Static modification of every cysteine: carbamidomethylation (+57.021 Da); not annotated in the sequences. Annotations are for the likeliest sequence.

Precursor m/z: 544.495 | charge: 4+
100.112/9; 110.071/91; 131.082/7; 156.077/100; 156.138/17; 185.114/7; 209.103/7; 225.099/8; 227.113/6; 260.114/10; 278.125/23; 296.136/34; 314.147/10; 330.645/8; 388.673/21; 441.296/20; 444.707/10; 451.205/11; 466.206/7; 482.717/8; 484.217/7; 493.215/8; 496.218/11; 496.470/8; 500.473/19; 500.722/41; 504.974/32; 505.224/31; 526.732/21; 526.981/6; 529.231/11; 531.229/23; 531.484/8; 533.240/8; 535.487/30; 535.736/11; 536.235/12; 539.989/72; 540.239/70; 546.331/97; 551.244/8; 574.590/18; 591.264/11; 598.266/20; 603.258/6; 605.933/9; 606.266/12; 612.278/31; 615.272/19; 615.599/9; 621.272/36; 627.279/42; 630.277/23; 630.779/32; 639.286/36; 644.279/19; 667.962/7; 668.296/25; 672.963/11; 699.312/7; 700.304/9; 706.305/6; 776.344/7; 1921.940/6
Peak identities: 156.077 = y1 +H; 227.113 = y2 +A; 314.147 = y3 +S; 451.205 = y4 +H; 639.286 = y6 +ST; 776.344 = y7 +H; 388.673 = y7++; 482.717 = y9++ +ST; 551.244 = y10++ +H; 630.277 = y12++ +SA; 466.206 = y13+++ +H; 574.590 = y16+++ +HST; 598.266 = y17+++ +A; 627.279 = y18+++ +S; 672.963 = y19+++ +H; 504.974 = y19++++; 526.732 = y20++++ +S; 296.136 = b3 +ASH; 591.264 = b6 +SAH; 606.266 = b12++; 700.304 = b14++ +ST; 621.272 = b18+++; 209.103 = y2-H2O; 278.125 = b3-H2O; 330.645 = b7-H2O++; 493.215 = b10-H2O++; 131.082 = a2; 539.989 = precursor-H2O++++; 540.239 = precursor-NH3++++; 225.099 = int. SH; 110.071 = Imm-H; 505.224 = y19++++ M+1; 526.981 = y20++++ M+1; 630.779 = y12++ M+1
Proposed sequence: ASHSAHSTHSAHSTHSTHSAH, probability 99%
PTMs: none | Theoretical neutral mass: 2173.9386 Da | Matched intensity: 63% | Bonds covered: 16 of 20 | Source protein: ATP-dependent RNA helicase DHX15 (DHX15, O43143) | Measured neutral mass: 2173.951 Da

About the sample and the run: Sample from Homo sapiens. Recorded for this sample: material: prostate tissue, FFPE radical prostatectomy; extract: whole cell protein extract, FASP digest; method: super-SILAC spike-in, SAX fractionation, Q Exactive. Fragmentation was carried out by HCD.